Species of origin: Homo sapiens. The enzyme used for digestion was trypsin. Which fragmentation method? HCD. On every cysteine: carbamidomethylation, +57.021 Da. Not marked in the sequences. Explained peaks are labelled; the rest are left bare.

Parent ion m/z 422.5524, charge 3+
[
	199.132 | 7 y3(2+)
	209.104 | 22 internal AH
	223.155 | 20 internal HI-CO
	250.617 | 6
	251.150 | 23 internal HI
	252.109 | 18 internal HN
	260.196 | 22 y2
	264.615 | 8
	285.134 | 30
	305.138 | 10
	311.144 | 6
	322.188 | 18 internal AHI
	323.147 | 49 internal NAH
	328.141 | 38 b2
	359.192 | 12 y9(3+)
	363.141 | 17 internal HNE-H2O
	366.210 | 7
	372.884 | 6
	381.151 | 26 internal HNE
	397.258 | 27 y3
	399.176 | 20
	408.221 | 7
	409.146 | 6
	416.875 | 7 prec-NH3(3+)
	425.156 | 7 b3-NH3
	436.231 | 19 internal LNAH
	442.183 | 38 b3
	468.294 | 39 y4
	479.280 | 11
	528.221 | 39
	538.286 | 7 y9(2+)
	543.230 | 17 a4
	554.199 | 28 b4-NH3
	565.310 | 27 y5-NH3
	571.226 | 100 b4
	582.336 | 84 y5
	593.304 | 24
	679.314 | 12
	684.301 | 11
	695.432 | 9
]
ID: (+43.01)-FHNELNAHIK (99%)
Mods: carbamylation on the N-terminus; Formula: C56H84N18O16; Theoretical neutral mass: 1264.6313 Da; Precursor error: +3.2 ppm; Intensity explained: 76%; Source protein: Nucleoprotein TPR (TPR, P12270); Position in protein: 275-284; Protein's organism: Homo sapiens; Observed mass: 1264.635 Da; Residues whose order the peaks leave open: I9-K10